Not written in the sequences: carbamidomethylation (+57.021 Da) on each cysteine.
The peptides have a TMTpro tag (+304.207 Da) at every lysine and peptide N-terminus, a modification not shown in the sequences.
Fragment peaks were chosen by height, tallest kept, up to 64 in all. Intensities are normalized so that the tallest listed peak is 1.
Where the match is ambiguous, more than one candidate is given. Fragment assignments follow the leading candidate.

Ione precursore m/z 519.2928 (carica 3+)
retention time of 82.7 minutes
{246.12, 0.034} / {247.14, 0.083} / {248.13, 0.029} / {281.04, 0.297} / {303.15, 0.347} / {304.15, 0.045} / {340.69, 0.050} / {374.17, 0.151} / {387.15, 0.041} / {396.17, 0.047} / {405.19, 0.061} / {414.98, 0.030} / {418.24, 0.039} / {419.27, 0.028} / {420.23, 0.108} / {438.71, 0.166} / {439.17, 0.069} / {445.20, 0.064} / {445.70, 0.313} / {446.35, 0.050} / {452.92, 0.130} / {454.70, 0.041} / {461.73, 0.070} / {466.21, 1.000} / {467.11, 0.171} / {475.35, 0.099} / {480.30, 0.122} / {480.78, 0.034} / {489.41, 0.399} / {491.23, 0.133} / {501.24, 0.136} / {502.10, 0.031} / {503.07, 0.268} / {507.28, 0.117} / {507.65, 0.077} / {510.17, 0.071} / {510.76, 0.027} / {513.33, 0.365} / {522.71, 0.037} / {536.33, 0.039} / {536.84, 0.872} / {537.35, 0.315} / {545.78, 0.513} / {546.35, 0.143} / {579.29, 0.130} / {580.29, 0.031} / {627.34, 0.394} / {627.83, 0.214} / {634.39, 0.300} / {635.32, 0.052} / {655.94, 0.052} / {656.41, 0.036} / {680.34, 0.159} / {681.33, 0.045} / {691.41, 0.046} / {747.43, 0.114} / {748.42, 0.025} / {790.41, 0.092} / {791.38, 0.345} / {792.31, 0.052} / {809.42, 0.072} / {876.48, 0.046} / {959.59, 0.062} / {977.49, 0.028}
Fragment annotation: 246.12 y2, 303.15 y3, 340.69 y6++, 374.17 b4++, 405.19 y7++, 438.71 b5++, 452.92 y8-H2O++, 461.73 y8++, 466.21 y4, 467.11 y4 M+1, 480.30 b6-H2O++, 489.41 b6++, 513.33 prec-H2O+++, 536.84 b7-H2O++, 545.78 b7++, 579.29 y5, 580.29 y5 M+1, 627.34 b8++, 634.39 b3, 635.32 b3 M+1, 655.94 b9++, 680.34 y6, 681.33 y6 M+1, 691.41 b10++, 747.43 b4, 748.42 b4 M+1, 809.42 y7, 876.48 b5, 977.49 b6
Best candidate: SEILETIYGAR
P(correct): 0.99
PTMs: only the fixed ones | Error: -0.8 ppm | Explained intensity: 62% | Measured neutral mass: 1554.857 Da | Residues the ladder does not order: S1-I3

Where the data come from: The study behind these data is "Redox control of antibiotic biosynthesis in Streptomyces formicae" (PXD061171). The biological source of the sample is Streptomyces formicae. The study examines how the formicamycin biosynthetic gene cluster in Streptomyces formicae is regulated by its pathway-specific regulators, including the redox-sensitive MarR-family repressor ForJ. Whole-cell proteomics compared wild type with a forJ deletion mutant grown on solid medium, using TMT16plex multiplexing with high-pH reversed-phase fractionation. Recorded for this sample: material: whole-cell biomass; medium: SFM agar; time: 5 days growth. The digest was prepared with trypsin. Note that the data were acquired on Orbitrap Eclipse with CID fragmentation. Fragment masses are of low resolution, good to about 0.5 m/z.